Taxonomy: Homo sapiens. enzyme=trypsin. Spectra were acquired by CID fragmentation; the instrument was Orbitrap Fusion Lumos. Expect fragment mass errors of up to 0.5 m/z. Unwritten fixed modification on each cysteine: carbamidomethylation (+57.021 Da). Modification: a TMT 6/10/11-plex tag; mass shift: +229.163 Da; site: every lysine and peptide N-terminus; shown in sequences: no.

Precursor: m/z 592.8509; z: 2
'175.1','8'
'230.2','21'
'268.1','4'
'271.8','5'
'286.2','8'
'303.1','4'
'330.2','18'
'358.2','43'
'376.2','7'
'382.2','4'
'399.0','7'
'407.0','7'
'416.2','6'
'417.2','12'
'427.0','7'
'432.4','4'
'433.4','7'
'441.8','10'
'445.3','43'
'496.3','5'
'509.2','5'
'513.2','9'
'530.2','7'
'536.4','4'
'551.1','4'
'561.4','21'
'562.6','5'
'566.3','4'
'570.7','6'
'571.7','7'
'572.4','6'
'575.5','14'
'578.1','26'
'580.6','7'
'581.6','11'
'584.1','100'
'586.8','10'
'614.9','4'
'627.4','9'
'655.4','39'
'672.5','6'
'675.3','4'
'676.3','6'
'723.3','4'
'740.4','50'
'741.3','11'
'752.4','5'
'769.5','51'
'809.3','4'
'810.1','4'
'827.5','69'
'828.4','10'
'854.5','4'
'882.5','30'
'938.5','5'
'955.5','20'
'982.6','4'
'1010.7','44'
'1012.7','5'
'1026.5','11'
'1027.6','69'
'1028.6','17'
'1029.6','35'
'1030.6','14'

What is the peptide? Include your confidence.
QSPINLQR, 0.99

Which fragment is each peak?
584.1: precursor-18^2
827.5: y7
769.5: b5
740.4: y6
1010.7: b7
358.2: b1
445.3: b2
655.4: b4
882.5: b6
330.2: a1
417.2: a2
741.3: y6 isotope
828.4: y7 isotope
627.4: a4
513.2: y4-17
286.2: y2-17
175.1: y1
530.2: y4
416.2: y3
752.4: b5-17
854.5: a6
982.6: a7
303.1: y2

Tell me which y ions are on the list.
y1, y2, y3, y4, y6 and y7.

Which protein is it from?
Carbonic anhydrase 6 (CA6, P23280), residues 47 to 54.